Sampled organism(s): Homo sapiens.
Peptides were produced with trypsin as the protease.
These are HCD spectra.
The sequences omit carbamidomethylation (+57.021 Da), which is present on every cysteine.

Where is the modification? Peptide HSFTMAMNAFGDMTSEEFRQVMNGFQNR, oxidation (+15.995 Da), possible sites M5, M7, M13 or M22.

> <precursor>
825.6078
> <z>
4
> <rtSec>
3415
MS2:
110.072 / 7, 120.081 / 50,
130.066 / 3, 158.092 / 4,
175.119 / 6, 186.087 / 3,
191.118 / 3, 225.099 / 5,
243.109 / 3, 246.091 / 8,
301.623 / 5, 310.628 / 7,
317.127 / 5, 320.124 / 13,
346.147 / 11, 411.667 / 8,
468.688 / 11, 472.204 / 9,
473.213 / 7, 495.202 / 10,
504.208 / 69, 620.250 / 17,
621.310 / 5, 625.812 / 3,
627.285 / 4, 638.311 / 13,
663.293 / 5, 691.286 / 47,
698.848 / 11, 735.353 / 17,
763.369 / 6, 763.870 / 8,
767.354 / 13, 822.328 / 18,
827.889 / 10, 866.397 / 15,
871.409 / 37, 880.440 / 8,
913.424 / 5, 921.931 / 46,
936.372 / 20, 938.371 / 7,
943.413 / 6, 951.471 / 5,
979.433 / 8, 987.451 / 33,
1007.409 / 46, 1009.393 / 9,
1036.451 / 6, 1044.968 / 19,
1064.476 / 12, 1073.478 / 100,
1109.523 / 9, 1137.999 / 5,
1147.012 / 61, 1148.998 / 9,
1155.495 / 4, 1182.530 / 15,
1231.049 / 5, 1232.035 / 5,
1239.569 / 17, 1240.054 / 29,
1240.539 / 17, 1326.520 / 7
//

The site turns out to be M5: HSFTM(+15.99)AMNAFGDMTSEEFRQVMNGFQNR. ion(s): b6++ at 346.147, b5 at 620.250 and b6 at 691.286 | fits: M5 | does not fit: M7. ion(s): b9++ at 504.208, y18++ at 1073.478 and y19++ at 1147.012 | fits: M5 | does not fit: M13. Take b9++ at 504.208, y18++ at 1073.478 and y19++ at 1147.012: this evidence fits M5 and not M22.

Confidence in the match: 0.99
Marked peaks:
| m/z | ion |
|---|---|
| 110.072 | immonium H |
| 120.081 | immonium F |
| 158.092 | y1-NH3 |
| 175.119 | y1 |
| 186.087 | internal NA |
| 225.099 | b2 |
| 243.109 | internal QN |
| 246.091 | internal MN |
| 301.623 | b5-H2O++ |
| 310.628 | b5++ |
| 317.127 | internal AMN |
| 320.124 | internal FGD |
| 346.147 | b6++ |
| 411.667 | b7++ |
| 468.688 | b8++ |
| 473.213 | b4 |
| 495.202 | b9-H2O++ |
| 504.208 | b9++ |
| 620.250 | b5 |
| 621.310 | y5 |
| 627.285 | b6-CH4SO |
| 663.293 | a6 |
| 691.286 | b6 |
| 698.848 | y11++ |
| 735.353 | y6 |
| 763.369 | y12++ |
| 763.870 | y12++ iso1 |
| 822.328 | b7 |
| 827.889 | y13++ |
| 866.397 | y7 |
| 871.409 | y14++ |
| 913.424 | y15-NH3++ |
| 921.931 | y15++ |
| 936.372 | b8 |
| 943.413 | b9-CH4SO |
| 987.451 | y16++ |
| 1007.409 | b9 |
| 1036.451 | y17-NH3++ |
| 1044.968 | y17++ |
| 1064.476 | y18-H2O++ |
| 1073.478 | y18++ |
| 1137.999 | y19-H2O++ |
| 1147.012 | y19++ |
| 1182.530 | y20++ |
| 1231.049 | y21-NH3++ |
| 1326.520 | b12 |